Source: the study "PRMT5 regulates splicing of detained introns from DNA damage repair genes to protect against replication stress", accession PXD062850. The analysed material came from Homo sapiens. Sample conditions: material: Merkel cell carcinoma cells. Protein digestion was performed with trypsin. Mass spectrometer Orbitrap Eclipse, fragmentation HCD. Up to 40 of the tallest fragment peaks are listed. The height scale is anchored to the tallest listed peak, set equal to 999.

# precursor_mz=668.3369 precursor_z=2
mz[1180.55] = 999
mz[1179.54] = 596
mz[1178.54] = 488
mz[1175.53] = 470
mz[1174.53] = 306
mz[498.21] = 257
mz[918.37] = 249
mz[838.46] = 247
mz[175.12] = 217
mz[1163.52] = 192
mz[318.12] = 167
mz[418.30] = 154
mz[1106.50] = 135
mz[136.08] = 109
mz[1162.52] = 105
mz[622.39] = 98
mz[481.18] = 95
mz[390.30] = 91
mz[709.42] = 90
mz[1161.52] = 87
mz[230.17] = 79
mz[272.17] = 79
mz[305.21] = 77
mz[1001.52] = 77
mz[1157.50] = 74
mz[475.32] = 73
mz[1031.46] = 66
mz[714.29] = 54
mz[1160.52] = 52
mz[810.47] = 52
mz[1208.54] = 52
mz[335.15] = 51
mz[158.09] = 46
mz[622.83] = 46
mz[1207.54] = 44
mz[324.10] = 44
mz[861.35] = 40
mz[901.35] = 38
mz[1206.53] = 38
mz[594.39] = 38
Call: (tmtpro)-LGFSEYC(cam)R (confident, 99%)
Modified residues: a TMTpro tag on the N-terminus and carbamidomethylation on C7
Formula: C53[13C]7H91N13[15N]2O17S
Bonds covered: 7 of 7
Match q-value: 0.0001
From protein: DNA replication licensing factor MCM6 (MCM6, Q14566)
Taxon: Homo sapiens
Residues the ladder does not order: none
What each peak is:
- y3, 498.21
- y7, 918.37
- b5, 838.46
- y1, 175.12
- y2-NH3, 318.12
- b1, 418.30
- immonium Y, 136.08
- b3, 622.39
- y3-NH3, 481.18
- a1, 390.30
- b4, 709.42
- cleaved tag, 305.21
- b6, 1001.52
- b2, 475.32
- y5, 714.29
- a5, 810.47
- y2, 335.15
- y1-NH3, 158.09
- y6, 861.35
- y7-NH3, 901.35
- a3, 594.39